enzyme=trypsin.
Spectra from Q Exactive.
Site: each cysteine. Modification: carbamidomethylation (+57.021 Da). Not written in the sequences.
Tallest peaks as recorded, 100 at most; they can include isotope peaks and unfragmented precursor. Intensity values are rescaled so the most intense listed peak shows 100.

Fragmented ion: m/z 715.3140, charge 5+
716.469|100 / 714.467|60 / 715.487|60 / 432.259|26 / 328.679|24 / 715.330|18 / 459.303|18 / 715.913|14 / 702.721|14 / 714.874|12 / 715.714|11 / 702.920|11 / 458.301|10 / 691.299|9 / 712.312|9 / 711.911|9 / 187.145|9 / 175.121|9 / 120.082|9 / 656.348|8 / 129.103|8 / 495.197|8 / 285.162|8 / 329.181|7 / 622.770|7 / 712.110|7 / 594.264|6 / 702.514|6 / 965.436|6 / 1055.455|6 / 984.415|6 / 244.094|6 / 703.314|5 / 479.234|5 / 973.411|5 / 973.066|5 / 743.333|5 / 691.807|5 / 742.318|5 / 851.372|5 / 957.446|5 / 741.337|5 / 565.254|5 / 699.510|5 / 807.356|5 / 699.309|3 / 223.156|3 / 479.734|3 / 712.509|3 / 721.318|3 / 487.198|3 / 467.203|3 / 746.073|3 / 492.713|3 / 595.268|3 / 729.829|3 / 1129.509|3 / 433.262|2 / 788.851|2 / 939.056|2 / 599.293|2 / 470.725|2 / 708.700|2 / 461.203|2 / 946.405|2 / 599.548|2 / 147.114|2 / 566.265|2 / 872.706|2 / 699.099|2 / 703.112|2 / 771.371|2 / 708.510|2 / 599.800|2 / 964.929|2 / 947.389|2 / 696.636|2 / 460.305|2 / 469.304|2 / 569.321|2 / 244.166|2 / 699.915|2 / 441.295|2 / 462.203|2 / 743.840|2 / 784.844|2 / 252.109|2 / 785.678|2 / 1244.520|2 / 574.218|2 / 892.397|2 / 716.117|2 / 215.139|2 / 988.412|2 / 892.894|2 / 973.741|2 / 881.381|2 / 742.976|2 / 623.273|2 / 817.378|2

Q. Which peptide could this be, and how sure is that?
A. NENHVFQDAVGHHIQGCTM(ox)HDGDWDSHGSIR 99%

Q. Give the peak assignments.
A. 432.259 [y4]; 328.679 [y6^2]; 702.721 [parent-CH4SO^5 iso1]; 702.920 [parent-CH4SO^5 iso2]; 691.299 [y12^2]; 712.312 [parent-NH3^5 iso2]; 711.911 [parent-NH3^5]; 175.121 [y1]; 120.082 [Imm-F]; 656.348 [y6]; 495.197 [b4]; 285.162 [y5^2]; 329.181 [y6^2 iso1]; 622.770 [y11^2]; 712.110 [parent-NH3^5 iso1]; 594.264 [b5]; 702.514 [parent-CH4SO^5]; 1055.455 [b9]; 984.415 [b8]; 244.094 [b2]; 479.234 [y8^2]; 973.066 [b25^3]; 743.333 [b13^2]; 691.807 [y12^2 iso1]; 742.318 [y19^3]; 851.372 [b7-H2O]; 957.446 [y8]; 741.337 [b6]; 565.254 [y10^2]; 479.734 [y8^2 iso1]; 712.509 [parent-NH3^5 iso3]; 467.203 [a4]; 492.713 [b8^2]; 595.268 [b5 iso1]; 1129.509 [y10]; 433.262 [y4 iso1]; 470.725 [y8-NH3^2]; 461.203 [y12^3]; 872.706 [b23^3]; 771.371 [y7]; 696.636 [y18^3]; 569.321 [y5]; 462.203 [int. FQDA]; 743.840 [b13^2 iso1]; 252.109 [int. NH]; 1244.520 [y11]; 623.273 [y11^2 iso1]

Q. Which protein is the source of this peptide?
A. F10B6.35 (Q9LQT7), residues 311 to 341; the same sequence is also encoded elsewhere (other genes: 3).

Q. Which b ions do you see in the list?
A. b2, b4, b5, b6, b8, b9, b13, b23 and b25.

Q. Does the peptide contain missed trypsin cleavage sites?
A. Zero missed sites.